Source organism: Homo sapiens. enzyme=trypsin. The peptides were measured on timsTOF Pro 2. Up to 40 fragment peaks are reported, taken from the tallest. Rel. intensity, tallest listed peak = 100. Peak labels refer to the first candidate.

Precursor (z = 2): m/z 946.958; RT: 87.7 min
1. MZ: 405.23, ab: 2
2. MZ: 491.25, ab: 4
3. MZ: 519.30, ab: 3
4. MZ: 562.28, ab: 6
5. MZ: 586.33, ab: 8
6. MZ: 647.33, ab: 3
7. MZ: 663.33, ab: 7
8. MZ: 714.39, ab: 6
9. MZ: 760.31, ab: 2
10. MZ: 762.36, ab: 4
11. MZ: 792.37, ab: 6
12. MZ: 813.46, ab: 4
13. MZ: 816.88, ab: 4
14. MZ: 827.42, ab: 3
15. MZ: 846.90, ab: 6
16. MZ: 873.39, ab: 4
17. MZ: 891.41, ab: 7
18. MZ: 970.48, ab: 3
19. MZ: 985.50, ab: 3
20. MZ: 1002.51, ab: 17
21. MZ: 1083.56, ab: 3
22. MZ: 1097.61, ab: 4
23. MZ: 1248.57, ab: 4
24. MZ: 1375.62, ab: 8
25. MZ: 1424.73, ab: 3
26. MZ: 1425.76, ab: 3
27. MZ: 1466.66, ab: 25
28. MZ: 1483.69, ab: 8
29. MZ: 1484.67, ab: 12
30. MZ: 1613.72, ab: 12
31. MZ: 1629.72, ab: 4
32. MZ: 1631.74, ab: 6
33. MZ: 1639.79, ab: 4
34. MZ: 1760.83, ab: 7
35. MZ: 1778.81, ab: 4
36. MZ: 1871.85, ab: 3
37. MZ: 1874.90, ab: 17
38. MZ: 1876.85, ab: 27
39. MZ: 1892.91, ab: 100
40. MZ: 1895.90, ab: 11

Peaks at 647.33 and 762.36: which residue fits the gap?
The peaks are 115.03 apart, matching aspartate (D) with residue mass 115.03.

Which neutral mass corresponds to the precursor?
1891.901 Da, the result of (m/z minus 1.00728) times 2.

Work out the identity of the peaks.
491.25 is y(4) | 562.28 is y(5) | 663.33 is y(6) | 792.37 is y(7) | 1002.51 is y(9) | 1375.62 is y(12) | 846.90 is y(15)²⁺ | 647.33 is b(6) | 762.36 is b(7) | 891.41 is b(8) | 1760.83 is b(16) | 985.50 is y(9)-NH3 | 873.39 is b(8)-H2O | 1892.91 is precursor

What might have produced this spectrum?
LSFGLEDEPLETATKEN
P(correct): 0.99

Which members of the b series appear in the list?
b6, b7, b8 and b16.

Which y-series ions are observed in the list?
y4, y5, y6, y7, y9, y12 and y15.

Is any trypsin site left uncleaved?
1, namely after K15.

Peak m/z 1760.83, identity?
The ion b(16) accounts for m/z 1760.83: the first 16 residues (LSFGLEDEPLETATKE), charge 1+.